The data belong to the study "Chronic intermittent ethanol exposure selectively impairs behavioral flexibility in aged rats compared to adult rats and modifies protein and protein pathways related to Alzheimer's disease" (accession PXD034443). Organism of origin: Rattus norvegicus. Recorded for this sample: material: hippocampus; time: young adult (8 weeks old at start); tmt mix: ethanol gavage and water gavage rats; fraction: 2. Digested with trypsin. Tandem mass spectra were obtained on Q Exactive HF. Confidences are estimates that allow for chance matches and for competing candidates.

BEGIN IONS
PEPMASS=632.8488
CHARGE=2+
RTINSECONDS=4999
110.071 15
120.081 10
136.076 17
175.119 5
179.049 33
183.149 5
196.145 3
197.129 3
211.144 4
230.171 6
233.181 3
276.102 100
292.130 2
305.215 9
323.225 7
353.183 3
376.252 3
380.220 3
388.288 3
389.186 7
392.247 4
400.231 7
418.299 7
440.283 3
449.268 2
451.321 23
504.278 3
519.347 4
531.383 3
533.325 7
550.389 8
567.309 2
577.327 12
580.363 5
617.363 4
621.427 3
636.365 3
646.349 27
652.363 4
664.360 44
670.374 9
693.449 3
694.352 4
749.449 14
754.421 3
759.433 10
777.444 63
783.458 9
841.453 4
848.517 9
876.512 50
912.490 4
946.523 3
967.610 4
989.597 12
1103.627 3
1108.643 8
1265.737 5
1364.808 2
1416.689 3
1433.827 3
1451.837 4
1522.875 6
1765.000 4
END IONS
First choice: [TMTpro]-SGQSLVLPC[Carbamidomethyl] (confidence 99%)
Mods: a TMTpro tag on the N-terminus and carbamidomethylation on C9 | Elemental formula: C48[13C]7H94N12[15N]2O17S | Error: +1.0 ppm | Intensity explained: 62% | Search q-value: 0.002 | Residues the ladder does not order: none
Matched peaks:
mz,ion
276.10,y2+
777.44,b5+
876.51,b6+
664.36,b4+
179.05,y1+
646.35,b4-H2O+
749.45,a5+
989.60,b7+
577.33,b3+
759.43,b5-H2O+
848.52,a6+
305.22,tag ion
389.19,y3+
183.15,LP-CO internal
392.25,b1+
211.14,LP internal
636.37,a4+
449.27,b2+